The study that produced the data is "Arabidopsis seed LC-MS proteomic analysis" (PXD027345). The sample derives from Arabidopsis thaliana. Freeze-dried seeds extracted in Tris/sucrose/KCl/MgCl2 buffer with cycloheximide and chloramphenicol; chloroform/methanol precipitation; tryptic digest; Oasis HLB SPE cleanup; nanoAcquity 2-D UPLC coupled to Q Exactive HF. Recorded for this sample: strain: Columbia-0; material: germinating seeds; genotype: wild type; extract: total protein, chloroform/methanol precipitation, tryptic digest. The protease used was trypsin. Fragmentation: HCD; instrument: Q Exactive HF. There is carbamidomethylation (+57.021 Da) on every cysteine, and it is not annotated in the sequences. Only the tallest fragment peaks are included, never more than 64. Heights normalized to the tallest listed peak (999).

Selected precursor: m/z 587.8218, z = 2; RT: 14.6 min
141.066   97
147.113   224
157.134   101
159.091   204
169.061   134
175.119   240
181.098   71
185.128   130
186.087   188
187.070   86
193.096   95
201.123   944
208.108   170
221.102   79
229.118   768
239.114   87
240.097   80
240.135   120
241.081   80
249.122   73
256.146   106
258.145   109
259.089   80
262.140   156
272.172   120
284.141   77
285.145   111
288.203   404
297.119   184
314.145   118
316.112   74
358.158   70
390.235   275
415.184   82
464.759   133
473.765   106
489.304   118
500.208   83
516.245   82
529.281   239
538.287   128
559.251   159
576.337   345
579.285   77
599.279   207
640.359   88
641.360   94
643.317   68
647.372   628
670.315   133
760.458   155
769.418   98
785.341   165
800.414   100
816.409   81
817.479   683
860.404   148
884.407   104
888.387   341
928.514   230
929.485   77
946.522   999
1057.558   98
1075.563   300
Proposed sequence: VEEGLASVKDK (very strong)
Modified residues: none | Formula: C50H87N13O19 | Calculated monoisotopic mass: 1173.6241 Da | Precursor neutral mass: 1173.629 Da
Interpreted peaks:
141.066   97 (?)
147.113   224 (y1)
157.134   101 (internal-LA-CO)
159.091   204 (?)
169.061   134 (internal-EG-H2O)
175.119   240 (?)
181.098   71 (?)
185.128   130 (internal-LA)
186.087   188 (?)
187.070   86 (internal-EG)
193.096   95 (?)
201.123   944 (a2)
208.108   170 (?)
221.102   79 (?)
229.118   768 (b2)
239.114   87 (?)
240.097   80 (?)
240.135   120 (internal-ASV-H2O)
241.081   80 (?)
249.122   73 (?)
256.146   106 (?)
258.145   109 (internal-ASV)
259.089   80 (?)
262.140   156 (y2)
272.172   120 (?)
284.141   77 (?)
285.145   111 (?)
288.203   404 (?)
297.119   184 (?)
314.145   118 (?)
316.112   74 (internal-EEG)
358.158   70 (b3)
390.235   275 (y3)
415.184   82 (b4)
464.759   133 (y9-H2O++)
473.765   106 (y9++)
489.304   118 (y4)
500.208   83 (?)
516.245   82 (?)
529.281   239 (y10-H2O++)
538.287   128 (y10++)
559.251   159 (?)
576.337   345 (y5)
579.285   77 (?)
599.279   207 (?)
640.359   88 (?)
641.360   94 (?)
643.317   68 (?)
647.372   628 (y6)
670.315   133 (?)
760.458   155 (y7)
769.418   98 (?)
785.341   165 (?)
800.414   100 (?)
816.409   81 (?)
817.479   683 (y8)
860.404   148 (?)
884.407   104 (?)
888.387   341 (?)
928.514   230 (y9-H2O)
929.485   77 (?)
946.522   999 (y9)
1057.558   98 (y10-H2O)
1075.563   300 (y10)